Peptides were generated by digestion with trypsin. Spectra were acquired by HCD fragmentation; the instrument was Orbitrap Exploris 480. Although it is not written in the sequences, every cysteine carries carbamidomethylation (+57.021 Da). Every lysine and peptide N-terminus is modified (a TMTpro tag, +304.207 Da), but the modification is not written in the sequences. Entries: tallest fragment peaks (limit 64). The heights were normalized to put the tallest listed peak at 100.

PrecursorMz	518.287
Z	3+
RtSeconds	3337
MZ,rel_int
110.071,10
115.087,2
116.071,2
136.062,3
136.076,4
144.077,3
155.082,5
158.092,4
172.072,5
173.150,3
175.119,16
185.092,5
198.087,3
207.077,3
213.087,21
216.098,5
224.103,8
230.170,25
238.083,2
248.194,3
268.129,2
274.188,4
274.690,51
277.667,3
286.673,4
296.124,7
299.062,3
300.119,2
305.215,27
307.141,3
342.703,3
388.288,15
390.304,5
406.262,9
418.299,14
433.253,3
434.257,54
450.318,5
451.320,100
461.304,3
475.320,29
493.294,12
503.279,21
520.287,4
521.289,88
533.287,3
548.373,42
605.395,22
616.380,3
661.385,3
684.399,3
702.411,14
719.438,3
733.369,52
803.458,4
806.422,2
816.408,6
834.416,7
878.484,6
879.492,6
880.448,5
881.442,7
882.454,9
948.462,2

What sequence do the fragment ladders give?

The precursor has m/z 518.287 and charge 3+, which gives a neutral mass of 1551.839 Da.

From the C-terminus, the y series, with water plus one proton (19.018) as its origin:
y1 451.320: +432.302 = K(+304.21)
y2 548.373: +97.053 = P
y3 605.395: +57.022 = G
y4 719.438: +114.043 = N
Going from the last y ion to the whole peptide (MH+): 833.41 = a gap (residues unknown)

b ladder from the N-terminus, baseline proton = 1.007:
b1 434.257: +433.250 = E with the terminal +304.21
b2 521.289: +87.032 = S
b4 733.369: +212.080 = perhaps D + P (order unknown)
b5 834.416: +101.047 = T
b6 948.462: +114.046 = N
Going from the last b ion to the whole peptide (MH+ minus water): 586.37 = a gap (residues unknown)

Together the steps give ES<212.080>TNGPK, with each open stretch written as its mass.

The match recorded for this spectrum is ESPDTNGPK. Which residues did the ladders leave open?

- PD: calculated 212.080, observed 212.080
Whole peptide: calculated 1551.839 Da, measured 1551.839.

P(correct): 0.99
Identified fragments: 451.320 [y(1)]; 521.289 [b(2)]; 434.257 [b(1)]; 733.369 [b(4)]; 274.690 [y(2)++]; 548.373 [y(2)]; 305.215 [whole tag]; 605.395 [y(3)]; 503.279 [b(2)-H2O]; 213.087 [int(PD)]; 702.411 [y(4)-NH3]; 493.294 [a(2)]; 406.262 [a(1)]; 834.416 [b(5)]; 816.408 [b(5)-H2O]; 185.092 [int(SP)]; 155.082 [int(GP)]; 216.098 [int(TN)]; 172.072 [int(NG)]; 803.458 [y(5)-NH3]; 144.077 [int(NG-CO)]; 719.438 [y(4)]; 198.087 [int(TN-H2O)]; 300.119 [int(SPD)]; 948.462 [b(6)]; 806.422 [a(5)]